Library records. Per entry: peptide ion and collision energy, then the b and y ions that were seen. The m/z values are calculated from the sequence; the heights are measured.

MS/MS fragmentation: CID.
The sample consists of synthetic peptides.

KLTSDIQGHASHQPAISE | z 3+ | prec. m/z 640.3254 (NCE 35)
235.092 (int. 13) = y2
242.186 (int. 3) = b2
273.150 (int. 1) = b5 2+
343.234 (int. 1) = b3
348.177 (int. 2) = y3
391.196 (int. 4) = y7 2+
393.721 (int. 1) = b7 2+
419.214 (int. 1) = y4
422.232 (int. 2) = b8 2+
430.266 (int. 2) = b4
470.230 (int. 3) = y9 2+
490.762 (int. 6) = b9 2+
516.266 (int. 25) = y5
526.280 (int. 6) = b10 2+
538.760 (int. 12) = y10 2+
545.293 (int. 6) = b5
567.270 (int. 10) = y11 2+
569.796 (int. 8) = b11 2+
631.300 (int. 68) = y12 2+
644.325 (int. 1) = y6
658.377 (int. 5) = b6
702.355 (int. 44) = b13 2+
745.355 (int. 7) = y14 2+
781.384 (int. 4) = y7
786.400 (int. 29) = b15 2+
786.436 (int. 29) = b7
788.871 (int. 3) = y15 2+
839.395 (int. 19) = y16 2+
842.942 (int. 100) = b16 2+
843.457 (int. 100) = b8
868.416 (int. 8) = y8
886.458 (int. 68) = b17 2+
895.937 (int. 92) = y17 2+
939.453 (int. 3) = y9
980.516 (int. 2) = b9
1051.553 (int. 3) = b10
1076.512 (int. 2) = y10
1133.533 (int. 6) = y11
1138.585 (int. 1) = b11
1261.592 (int. 1) = y12
1275.644 (int. 1) = b12
1403.703 (int. 1) = b13

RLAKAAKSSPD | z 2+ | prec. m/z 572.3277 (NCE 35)
231.098 (int. 81) = y2
270.684 (int. 1) = b5 2+
318.130 (int. 27) = y3
341.230 (int. 1) = b3
370.250 (int. 27) = b7 2+
402.217 (int. 2) = y8 2+
405.162 (int. 9) = y4
413.767 (int. 5) = b8 2+
457.283 (int. 100) = b9 2+
469.325 (int. 18) = b4
494.277 (int. 53) = y10 2+
505.809 (int. 64) = b10 2+
533.257 (int. 24) = y5
540.362 (int. 36) = b5
604.294 (int. 8) = y6
611.399 (int. 26) = b6
675.331 (int. 10) = y7
739.494 (int. 86) = b7
826.526 (int. 10) = b8
874.463 (int. 4) = y9
913.558 (int. 64) = b9
987.547 (int. 7) = y10

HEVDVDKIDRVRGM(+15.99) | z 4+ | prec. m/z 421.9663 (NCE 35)
166.053 (int. 1) = y1
212.120 (int. 1) = y5 3+
223.075 (int. 1) = y2
241.106 (int. 1) = b4 2+
250.462 (int. 1) = y6 3+
267.109 (int. 9) = b2
288.157 (int. 1) = y7 3+
290.640 (int. 1) = b5 2+
312.831 (int. 1) = b8 3+
317.676 (int. 9) = y5 2+
330.855 (int. 9) = y8 3+
348.153 (int. 4) = b6 2+
366.177 (int. 3) = b3
369.198 (int. 6) = y9 3+
375.190 (int. 5) = y6 2+
379.176 (int. 1) = y3
402.220 (int. 100) = y10 3+
412.201 (int. 1) = b7 2+
431.732 (int. 13) = y7 2+
436.230 (int. 1) = b11 3+
440.563 (int. 1) = y11 3+
468.743 (int. 1) = b8 2+
478.244 (int. 1) = y4
481.204 (int. 44) = b4
488.264 (int. 1) = b12 3+
495.779 (int. 23) = y8 2+
516.600 (int. 3) = y13 3+
526.256 (int. 3) = b9 2+
553.293 (int. 28) = y9 2+
580.273 (int. 5) = b5
602.827 (int. 2) = y10 2+
604.307 (int. 1) = b10 2+
634.345 (int. 1) = y5
660.340 (int. 2) = y11 2+
695.299 (int. 5) = b6
709.875 (int. 1) = y12 2+
760.402 (int. 1) = b13 2+
823.394 (int. 1) = b7

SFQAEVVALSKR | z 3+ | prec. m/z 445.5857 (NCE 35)
175.119 (int. 1) = y1
195.627 (int. 1) = y3 2+
235.108 (int. 10) = b2
252.169 (int. 1) = y4 2+
287.687 (int. 1) = y5 2+
303.214 (int. 1) = y2
337.221 (int. 1) = y6 2+
363.166 (int. 1) = b3
386.756 (int. 1) = y7 2+
390.246 (int. 1) = y3
434.203 (int. 2) = b4
451.277 (int. 1) = y8 2+
486.795 (int. 17) = y9 2+
503.330 (int. 1) = y4
550.825 (int. 100) = y10 2+
563.246 (int. 1) = b5
574.367 (int. 1) = y5
580.819 (int. 1) = b11 2+
624.359 (int. 2) = y11 2+
662.314 (int. 1) = b6
673.436 (int. 1) = y6
761.383 (int. 1) = b7
772.504 (int. 1) = y7
832.420 (int. 1) = b8
901.547 (int. 1) = y8
945.504 (int. 1) = b9
972.584 (int. 1) = y9

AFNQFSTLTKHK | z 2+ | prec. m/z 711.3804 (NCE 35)
219.113 (int. 6) = b2
284.172 (int. 40) = y2
333.156 (int. 9) = b3
364.227 (int. 2) = y6 2+
412.267 (int. 17) = y3
461.214 (int. 20) = b4
481.277 (int. 1) = y8 2+
513.314 (int. 40) = y4
545.306 (int. 8) = y9 2+
569.798 (int. 2) = b10 2+
602.328 (int. 100) = y10 2+
608.283 (int. 36) = b5
626.398 (int. 26) = y5
638.328 (int. 28) = b11 2+
675.862 (int. 17) = y11 2+
695.315 (int. 20) = b6
727.446 (int. 29) = y6
796.362 (int. 22) = b7
814.478 (int. 93) = y7
909.446 (int. 14) = b8
961.547 (int. 71) = y8
1010.494 (int. 15) = b9
1089.605 (int. 20) = y9
1138.589 (int. 12) = b10
1203.648 (int. 10) = y10
1275.648 (int. 5) = b11
1350.716 (int. 1) = y11

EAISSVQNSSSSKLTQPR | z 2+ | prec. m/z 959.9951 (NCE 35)
272.172 (int. 9) = y2
314.171 (int. 4) = b3
400.230 (int. 9) = y3
401.203 (int. 1) = b4
501.278 (int. 36) = y4
502.280 (int. 8) = y9 2+
545.796 (int. 4) = y10 2+
587.304 (int. 6) = b6
614.362 (int. 54) = y5
653.318 (int. 5) = b13 2+
666.847 (int. 15) = y12 2+
715.362 (int. 7) = b7
716.381 (int. 27) = y13 2+
742.457 (int. 31) = y6
759.897 (int. 24) = y14 2+
760.384 (int. 5) = b15 2+
803.413 (int. 60) = y15 2+
824.413 (int. 6) = b16 2+
829.405 (int. 26) = b8
829.489 (int. 26) = y7
859.955 (int. 51) = y16 2+
895.474 (int. 81) = y17 2+
916.437 (int. 77) = b9
916.521 (int. 77) = y8
1003.469 (int. 43) = b10
1003.553 (int. 43) = y9
1090.501 (int. 63) = b11
1090.585 (int. 63) = y10
1177.533 (int. 2) = b12
1204.628 (int. 56) = y11
1305.628 (int. 10) = b13
1332.687 (int. 100) = y12
1418.712 (int. 23) = b14
1431.755 (int. 20) = y13
1518.787 (int. 5) = y14
1519.760 (int. 14) = b15
1605.819 (int. 10) = y15
1647.818 (int. 29) = b16
1718.903 (int. 1) = y16
1744.871 (int. 3) = b17
1789.940 (int. 2) = y17

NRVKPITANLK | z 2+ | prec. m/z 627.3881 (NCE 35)
260.197 (int. 13) = y2
271.151 (int. 26) = b2
298.187 (int. 1) = b5 2+
330.208 (int. 2) = y6 2+
354.729 (int. 7) = b6 2+
370.220 (int. 19) = b3
374.240 (int. 19) = y3
405.253 (int. 2) = b7 2+
440.772 (int. 15) = b8 2+
442.782 (int. 1) = y8 2+
445.277 (int. 21) = y4
492.316 (int. 2) = y9 2+
497.793 (int. 22) = b9 2+
498.315 (int. 100) = b4
546.325 (int. 71) = y5
554.335 (int. 100) = b10 2+
570.367 (int. 24) = y10 2+
595.367 (int. 29) = b5
659.409 (int. 4) = y6
708.452 (int. 44) = b6
756.461 (int. 67) = y7
809.499 (int. 17) = b7
880.536 (int. 51) = b8
884.556 (int. 11) = y8
983.625 (int. 25) = y9
994.579 (int. 39) = b9
1107.663 (int. 28) = b10

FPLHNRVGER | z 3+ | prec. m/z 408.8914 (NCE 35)
175.119 (int. 5) = y1
181.095 (int. 1) = y3 2+
245.128 (int. 11) = b2
248.139 (int. 1) = b4 2+
304.162 (int. 1) = y2
305.161 (int. 1) = b5 2+
308.680 (int. 1) = y5 2+
358.213 (int. 3) = b3
365.701 (int. 25) = y6 2+
383.211 (int. 5) = b6 2+
432.746 (int. 2) = b7 2+
434.231 (int. 88) = y7 2+
460.251 (int. 4) = y4
461.256 (int. 2) = b8 2+
490.773 (int. 100) = y8 2+
525.778 (int. 8) = b9 2+
539.299 (int. 80) = y9 2+
609.314 (int. 1) = b5
616.353 (int. 1) = y5
730.395 (int. 1) = y6
867.454 (int. 1) = y7
921.505 (int. 1) = b8

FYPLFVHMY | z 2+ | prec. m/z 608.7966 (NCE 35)
182.081 (int. 1) = y1
275.128 (int. 1) = y4 2+
311.139 (int. 24) = b2
313.122 (int. 2) = y2
405.204 (int. 1) = y6 2+
408.192 (int. 1) = b3
450.181 (int. 6) = y3
452.739 (int. 1) = b7 2+
453.731 (int. 100) = y7 2+
518.260 (int. 1) = b8 2+
521.276 (int. 3) = b4
535.262 (int. 2) = y8 2+
549.249 (int. 5) = y4
668.344 (int. 4) = b5
696.317 (int. 9) = y5
767.413 (int. 5) = b6
809.401 (int. 3) = y6
904.472 (int. 2) = b7
906.454 (int. 93) = y7
1035.512 (int. 2) = b8
1069.518 (int. 1) = y8

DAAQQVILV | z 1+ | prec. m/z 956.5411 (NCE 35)
386.167 (int. 1) = b4
514.226 (int. 2) = b5
571.381 (int. 2) = y5
613.294 (int. 33) = b6
699.440 (int. 1) = y6
726.378 (int. 86) = b7
770.477 (int. 1) = y7
839.462 (int. 100) = b8
841.514 (int. 1) = y8

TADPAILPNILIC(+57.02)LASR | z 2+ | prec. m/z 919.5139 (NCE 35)
262.151 (int. 1) = y2
288.119 (int. 2) = b3
333.188 (int. 3) = y3
385.172 (int. 1) = b4
446.272 (int. 3) = y4
456.209 (int. 3) = b5
473.281 (int. 2) = y8 2+
530.303 (int. 1) = y9 2+
569.293 (int. 35) = b6
606.303 (int. 13) = y5
635.371 (int. 4) = y11 2+
682.377 (int. 54) = b7
719.387 (int. 11) = y6
727.432 (int. 2) = y13 2+
775.958 (int. 63) = y14 2+
779.430 (int. 1) = b8
832.471 (int. 16) = y7
833.471 (int. 17) = y15 2+
868.990 (int. 4) = y16 2+
893.473 (int. 7) = b9
945.555 (int. 3) = y8
1006.557 (int. 6) = b10
1059.598 (int. 2) = y9
1119.641 (int. 6) = b11
1156.651 (int. 100) = y10
1232.725 (int. 8) = b12
1269.735 (int. 65) = y11
1382.819 (int. 4) = y12
1392.755 (int. 3) = b13
1453.856 (int. 1) = y13
1505.840 (int. 4) = b14
1550.909 (int. 1) = y14
1576.877 (int. 2) = b15
1663.909 (int. 1) = b16
1665.936 (int. 1) = y15

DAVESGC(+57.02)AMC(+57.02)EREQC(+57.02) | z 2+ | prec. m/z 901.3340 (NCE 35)
286.140 (int. 6) = b3
307.107 (int. 6) = y2
415.182 (int. 10) = b4
436.150 (int. 3) = y3
502.214 (int. 7) = b5
542.204 (int. 2) = y8 2+
559.236 (int. 4) = b6
592.251 (int. 56) = y4
622.220 (int. 3) = y9 2+
650.731 (int. 3) = y10 2+
683.763 (int. 5) = b12 2+
694.247 (int. 15) = y11 2+
719.266 (int. 22) = b7
721.293 (int. 38) = y5
748.284 (int. 14) = b13 2+
758.768 (int. 67) = y12 2+
790.304 (int. 30) = b8
808.302 (int. 53) = y13 2+
812.313 (int. 76) = b14 2+
843.821 (int. 12) = y14 2+
881.324 (int. 100) = y6
921.344 (int. 34) = b9
1012.365 (int. 63) = y7
1081.375 (int. 24) = b10
1083.402 (int. 50) = y8
1210.417 (int. 34) = b11
1243.432 (int. 22) = y9
1300.454 (int. 41) = y10
1366.518 (int. 29) = b12
1387.486 (int. 49) = y11
1495.561 (int. 34) = b13
1516.528 (int. 13) = y12
1615.597 (int. 1) = y13
1623.620 (int. 18) = b14

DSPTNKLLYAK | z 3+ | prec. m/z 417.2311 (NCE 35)
147.113 (int. 1) = y1
191.110 (int. 1) = y3 2+
203.066 (int. 10) = b2
218.150 (int. 1) = y2
247.652 (int. 3) = y4 2+
300.119 (int. 1) = b3
304.194 (int. 3) = y5 2+
322.156 (int. 1) = b6 2+
368.242 (int. 1) = y6 2+
378.698 (int. 5) = b7 2+
381.213 (int. 14) = y3
401.167 (int. 1) = b4
425.263 (int. 1) = y7 2+
435.240 (int. 6) = b8 2+
475.787 (int. 3) = y8 2+
494.297 (int. 12) = y4
515.210 (int. 4) = b5
516.772 (int. 3) = b9 2+
524.313 (int. 100) = y9 2+
552.290 (int. 1) = b10 2+
567.830 (int. 1) = y10 2+
607.381 (int. 1) = y5
643.305 (int. 1) = b6
735.476 (int. 1) = y6
756.389 (int. 1) = b7
869.473 (int. 1) = b8

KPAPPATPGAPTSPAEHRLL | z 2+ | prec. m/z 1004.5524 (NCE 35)
297.192 (int. 1) = b3
394.245 (int. 1) = b4
401.287 (int. 1) = y3
491.298 (int. 1) = b5
493.277 (int. 1) = b11 2+
538.346 (int. 9) = y4
560.809 (int. 1) = y10 2+
562.335 (int. 1) = b6
587.317 (int. 1) = b13 2+
596.328 (int. 1) = y11 2+
624.838 (int. 1) = y12 2+
663.382 (int. 6) = b7
667.389 (int. 1) = y5
671.362 (int. 1) = b15 2+
673.365 (int. 3) = y13 2+
723.889 (int. 1) = y14 2+
738.426 (int. 1) = y6
759.407 (int. 1) = y15 2+
760.435 (int. 1) = b8
804.412 (int. 1) = b17 2+
807.934 (int. 3) = y16 2+
817.457 (int. 1) = b9
835.478 (int. 5) = y7
856.460 (int. 100) = y17 2+
882.463 (int. 5) = b18 2+
888.494 (int. 3) = b10
891.979 (int. 15) = y18 2+
922.510 (int. 2) = y8
939.005 (int. 4) = b19 2+
940.505 (int. 7) = y19 2+
985.547 (int. 1) = b11
1023.558 (int. 1) = y9
1086.594 (int. 1) = b12
1120.611 (int. 13) = y10
1173.626 (int. 1) = b13
1191.648 (int. 2) = y11
1248.670 (int. 2) = y12
1270.679 (int. 1) = b14
1341.716 (int. 1) = b15
1345.722 (int. 31) = y13
1446.770 (int. 4) = y14
1470.759 (int. 5) = b16
1517.807 (int. 1) = y15
1607.818 (int. 1) = b17
1614.860 (int. 4) = y16
1711.913 (int. 5) = y17
1782.950 (int. 2) = y18
1880.002 (int. 1) = y19